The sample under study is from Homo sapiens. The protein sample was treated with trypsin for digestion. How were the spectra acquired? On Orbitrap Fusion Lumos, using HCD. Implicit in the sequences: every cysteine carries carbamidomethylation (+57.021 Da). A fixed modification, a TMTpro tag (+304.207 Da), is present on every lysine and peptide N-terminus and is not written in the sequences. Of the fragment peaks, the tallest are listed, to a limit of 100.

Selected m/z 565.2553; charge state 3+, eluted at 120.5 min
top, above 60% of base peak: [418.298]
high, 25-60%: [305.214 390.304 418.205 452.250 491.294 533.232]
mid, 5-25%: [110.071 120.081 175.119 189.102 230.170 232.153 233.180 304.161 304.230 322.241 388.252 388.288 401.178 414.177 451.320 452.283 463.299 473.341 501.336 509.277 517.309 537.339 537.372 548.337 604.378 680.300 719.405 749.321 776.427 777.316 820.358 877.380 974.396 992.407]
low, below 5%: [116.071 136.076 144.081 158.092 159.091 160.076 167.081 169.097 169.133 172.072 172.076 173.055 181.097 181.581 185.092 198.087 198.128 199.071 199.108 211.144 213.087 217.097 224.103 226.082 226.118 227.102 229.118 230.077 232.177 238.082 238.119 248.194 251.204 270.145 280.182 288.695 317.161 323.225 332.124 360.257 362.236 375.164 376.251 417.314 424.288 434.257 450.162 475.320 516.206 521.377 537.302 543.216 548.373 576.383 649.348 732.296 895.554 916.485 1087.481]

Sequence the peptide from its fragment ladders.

Neutral precursor mass: 1692.744 Da, from m/z 565.2553 at charge 3+.

Starting from water plus a proton (19.018), the y series reads from the C-terminus:
y1 175.119: +156.101 = R
y2 304.161: +129.042 = E
y3 418.205: +114.044 = N
y4 533.232: +115.027 = D
y5 680.300: +147.068 = F
What remains between the final y ion and the whole peptide (MH+)? 1013.45 = a stretch of undetermined residues

b series, N-terminal end first, starting from the mass of a proton (1.007):
b1 491.294: +490.287 = W with the terminal +304.21
b2 604.378: +113.084 = L/I
b3 719.405: +115.027 = D
b4 776.427: +57.022 = G

b 776.427 plus y 680.300 differs from the neutral mass plus two protons by 238.03 = a stretch of undetermined residues

The steps fix WLDG<238.03>FDNER, where a mass stands for residues that they leave open. Mass does not tell L from I, so L stands for either.

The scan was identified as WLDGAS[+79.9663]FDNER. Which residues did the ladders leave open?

The gap of 238.03 is AS[+79.9663], calculated 238.035.
Total: 1692.747 Da calculated, 1692.744 Da from the precursor.

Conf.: 99%
Peak identities: [(120.08, "imm F"), (158.09, "y1-NH3"), (159.09, "imm W"), (175.12, "y1"), (304.16, "y2"), (305.21, "tag ion"), (375.16, "y6-H3PO4²⁺"), (401.18, "y3-NH3"), (418.21, "y3"), (463.30, "a1"), (491.29, "b1"), (516.21, "y4-NH3"), (533.23, "y4"), (576.38, "a2"), (604.38, "b2"), (680.30, "y5"), (719.41, "b3"), (749.32, "y6-H3PO4"), (776.43, "b4"), (820.36, "y7-H3PO4"), (877.38, "y8-H3PO4"), (916.49, "b6-H3PO4"), (992.41, "y9-H3PO4")]